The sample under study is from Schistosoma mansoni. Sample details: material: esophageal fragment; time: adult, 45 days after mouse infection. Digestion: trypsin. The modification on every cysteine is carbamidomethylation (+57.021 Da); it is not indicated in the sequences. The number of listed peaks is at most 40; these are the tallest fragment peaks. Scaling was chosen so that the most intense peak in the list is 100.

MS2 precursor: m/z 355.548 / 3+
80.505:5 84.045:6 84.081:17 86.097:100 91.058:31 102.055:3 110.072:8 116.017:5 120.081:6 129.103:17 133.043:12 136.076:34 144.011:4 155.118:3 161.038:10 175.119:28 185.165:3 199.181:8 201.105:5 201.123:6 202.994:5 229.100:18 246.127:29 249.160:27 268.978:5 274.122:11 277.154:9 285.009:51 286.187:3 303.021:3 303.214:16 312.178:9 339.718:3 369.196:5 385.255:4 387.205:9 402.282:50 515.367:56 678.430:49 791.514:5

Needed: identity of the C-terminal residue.
Arginine (R)

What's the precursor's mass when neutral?
First m/z − 1.00728, then × 3: 1063.622 Da.

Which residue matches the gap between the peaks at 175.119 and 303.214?
The difference is 128.095, which corresponds to lysine (K), residue mass 128.095.

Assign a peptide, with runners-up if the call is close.
#1 CILYIVKR | 99%

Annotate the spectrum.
{"84.081": "K-NH3 immonium", "86.097": "L/I immonium", "133.043": "a1", "136.076": "Y immonium", "175.119": "y1", "246.127": "a2", "249.160": "int LY-CO", "274.122": "b2", "277.154": "int LY", "286.187": "y2-NH3", "303.214": "y2", "339.718": "y5 2+", "369.196": "b3-H2O", "385.255": "y3-NH3", "387.205": "b3", "402.282": "y3", "515.367": "y4", "678.430": "y5", "791.514": "y6"}

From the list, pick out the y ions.
y1, y2, y3, y4, y5 and y6.

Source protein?
Uncharacterized protein (A0A3Q0KHR9), residues 99 to 106; the same sequence is also encoded elsewhere (other genes: 1).

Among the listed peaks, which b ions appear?
b2 and b3.